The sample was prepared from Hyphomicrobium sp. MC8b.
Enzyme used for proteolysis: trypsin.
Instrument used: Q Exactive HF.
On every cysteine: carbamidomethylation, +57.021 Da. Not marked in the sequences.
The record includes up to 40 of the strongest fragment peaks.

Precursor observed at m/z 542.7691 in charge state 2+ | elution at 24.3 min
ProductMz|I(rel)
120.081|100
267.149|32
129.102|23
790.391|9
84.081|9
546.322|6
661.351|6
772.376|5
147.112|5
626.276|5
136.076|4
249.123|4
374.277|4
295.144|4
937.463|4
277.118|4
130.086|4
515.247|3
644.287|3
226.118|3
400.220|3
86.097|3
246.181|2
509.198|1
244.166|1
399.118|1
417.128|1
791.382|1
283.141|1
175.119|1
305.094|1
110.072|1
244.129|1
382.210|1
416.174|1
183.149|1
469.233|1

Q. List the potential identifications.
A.
* FFEDGDKVK	near certain

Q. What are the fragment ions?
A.
imm(F) 120.08
a2 267.15
y1-H2O 129.10
y7 790.39
imm(K-NH3) 84.08
y5 546.32
y6 661.35
y7-H2O 772.38
y1 147.11
internal FE-CO 249.12
y3 374.28
b2 295.14
y8 937.46
internal FE 277.12
y1-NH3 130.09
internal GDKV 400.22
y2 246.18
internal EDGD 417.13
internal DK 244.13
internal DGDK 416.17
y8(2+) 469.23

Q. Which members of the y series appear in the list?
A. y1, y2, y3, y5, y6, y7 and y8.

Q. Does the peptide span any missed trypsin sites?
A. 1: after K7.

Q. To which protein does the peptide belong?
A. Translation initiation factor IF-3 (infC, N0B0Z1, Hyphomicrobium denitrificans), residues 117 to 125.

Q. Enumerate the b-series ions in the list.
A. b2.